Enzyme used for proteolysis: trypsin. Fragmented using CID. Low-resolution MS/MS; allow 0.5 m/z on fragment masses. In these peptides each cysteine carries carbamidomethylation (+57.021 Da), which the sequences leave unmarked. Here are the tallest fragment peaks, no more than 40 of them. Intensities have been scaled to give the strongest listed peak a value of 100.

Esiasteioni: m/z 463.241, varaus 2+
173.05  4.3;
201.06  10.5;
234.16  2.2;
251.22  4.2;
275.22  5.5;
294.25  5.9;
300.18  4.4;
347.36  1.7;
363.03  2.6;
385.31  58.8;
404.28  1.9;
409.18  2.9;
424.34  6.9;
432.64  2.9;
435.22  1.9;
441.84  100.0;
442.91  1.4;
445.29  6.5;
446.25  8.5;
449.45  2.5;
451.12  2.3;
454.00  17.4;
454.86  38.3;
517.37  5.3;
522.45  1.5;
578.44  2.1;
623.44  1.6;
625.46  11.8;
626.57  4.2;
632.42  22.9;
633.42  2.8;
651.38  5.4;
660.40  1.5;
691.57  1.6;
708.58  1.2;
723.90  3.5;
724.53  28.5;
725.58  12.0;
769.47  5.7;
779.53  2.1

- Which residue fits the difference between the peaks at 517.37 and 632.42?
  gap=115.05; residue=aspartate (D); residue mass=115.03

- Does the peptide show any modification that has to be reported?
  Yes, list carbamylation on the N-terminus.

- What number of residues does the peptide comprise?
  8 residues.

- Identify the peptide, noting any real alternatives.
  [Carbamyl]-LHDLEGAK - good, 90%

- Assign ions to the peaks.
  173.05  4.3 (none);
201.06  10.5 (none);
234.16  2.2 (none);
251.22  4.2 (none);
275.22  5.5 (y3);
294.25  5.9 (b2);
300.18  4.4 (none);
347.36  1.7 (none);
363.03  2.6 (none);
385.31  58.8 (y7^2+);
404.28  1.9 (none);
409.18  2.9 (b3);
424.34  6.9 (none);
432.64  2.9 (none);
435.22  1.9 (none);
441.84  100.0 (none);
442.91  1.4 (none);
445.29  6.5 (none);
446.25  8.5 (none);
449.45  2.5 (none);
451.12  2.3 (none);
454.00  17.4 (parent-H2O^2+);
454.86  38.3 (none);
517.37  5.3 (y5);
522.45  1.5 (none);
578.44  2.1 (none);
623.44  1.6 (none);
625.46  11.8 (none);
626.57  4.2 (none);
632.42  22.9 (y6);
633.42  2.8 (none);
651.38  5.4 (b5);
660.40  1.5 (none);
691.57  1.6 (none);
708.58  1.2 (none);
723.90  3.5 (none);
724.53  28.5 (none);
725.58  12.0 (none);
769.47  5.7 (y7);
779.53  2.1 (b7)

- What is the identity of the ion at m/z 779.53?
  At m/z 779.53 the ion is b7, which denotes the first 7 residues (LHDLEGA), charge 1+.

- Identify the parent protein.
  S-ribosylhomocysteine lyase (luxS, O34667), residues 131 to 138.

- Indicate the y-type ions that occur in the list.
  y3, y5, y6 and y7.

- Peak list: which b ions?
  b2, b3, b5 and b7.